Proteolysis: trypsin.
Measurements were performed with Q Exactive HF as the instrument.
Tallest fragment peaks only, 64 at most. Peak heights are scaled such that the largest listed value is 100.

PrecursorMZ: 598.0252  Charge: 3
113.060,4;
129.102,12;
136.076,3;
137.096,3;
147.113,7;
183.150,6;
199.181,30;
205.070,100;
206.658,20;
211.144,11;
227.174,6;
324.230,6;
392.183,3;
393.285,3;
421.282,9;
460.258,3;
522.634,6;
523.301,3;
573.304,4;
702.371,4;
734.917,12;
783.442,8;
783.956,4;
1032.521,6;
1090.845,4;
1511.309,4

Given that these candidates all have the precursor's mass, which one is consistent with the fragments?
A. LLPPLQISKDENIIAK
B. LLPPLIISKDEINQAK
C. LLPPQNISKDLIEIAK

LLPPLIISKDEINQAK, option B. The matched b and y ions number 6 for A, 10 for B and 6 for C.

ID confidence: 99%
Peak annotations: 199.181: a2 | 734.917: y13²⁺ | 129.102: y1-H2O | 421.282: b4 | 783.442: y14²⁺ | 147.113: y1 | 522.634: y14³⁺ | 1032.521: y9 | 227.174: b2 | 324.230: b3 | 702.371: y6 | 573.304: y10²⁺ | 460.258: y4 | 393.285: a4